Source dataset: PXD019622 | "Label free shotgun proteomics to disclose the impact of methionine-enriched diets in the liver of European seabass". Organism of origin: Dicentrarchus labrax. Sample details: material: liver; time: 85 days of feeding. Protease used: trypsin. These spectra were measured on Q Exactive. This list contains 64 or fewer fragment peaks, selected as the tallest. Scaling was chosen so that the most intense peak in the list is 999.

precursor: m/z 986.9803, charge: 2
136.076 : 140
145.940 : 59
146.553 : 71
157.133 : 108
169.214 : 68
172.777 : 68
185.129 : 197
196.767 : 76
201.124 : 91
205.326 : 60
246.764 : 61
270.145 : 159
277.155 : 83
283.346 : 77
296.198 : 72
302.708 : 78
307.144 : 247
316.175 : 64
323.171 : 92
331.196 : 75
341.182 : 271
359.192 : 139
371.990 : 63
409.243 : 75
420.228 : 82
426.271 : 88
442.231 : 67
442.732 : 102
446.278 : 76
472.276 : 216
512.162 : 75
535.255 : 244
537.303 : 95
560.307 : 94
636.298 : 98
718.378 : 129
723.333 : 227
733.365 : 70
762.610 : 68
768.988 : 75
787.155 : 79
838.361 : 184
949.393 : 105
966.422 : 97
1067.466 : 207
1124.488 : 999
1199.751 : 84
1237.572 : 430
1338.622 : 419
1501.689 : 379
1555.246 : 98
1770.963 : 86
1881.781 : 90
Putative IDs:
1. IASSLYTLGTQDSTDLC(cam)K (confident)
Modified residues: carbamidomethylation on C17 | Elemental formula: C83H137N21O32S | Matched intensity: 68% | Measured neutral mass: 1971.946 Da
Matched peaks:
- y2, 307.144
- y3, 420.228
- y4, 535.255
- y5, 636.298
- y6, 723.333
- y7, 838.361
- y8, 966.422
- y9, 1067.466
- y10, 1124.488
- y11, 1237.572
- y12, 1338.622
- y13, 1501.689
- b2, 185.129
- b4, 359.192
- b5, 472.276
- y8-NH3, 949.393
- b4-H2O, 341.182
- b7-H2O, 718.378
- a2, 157.133
- a4, 331.196
- internal SL, 201.124
- internal LY, 277.155
- imm. Y, 136.076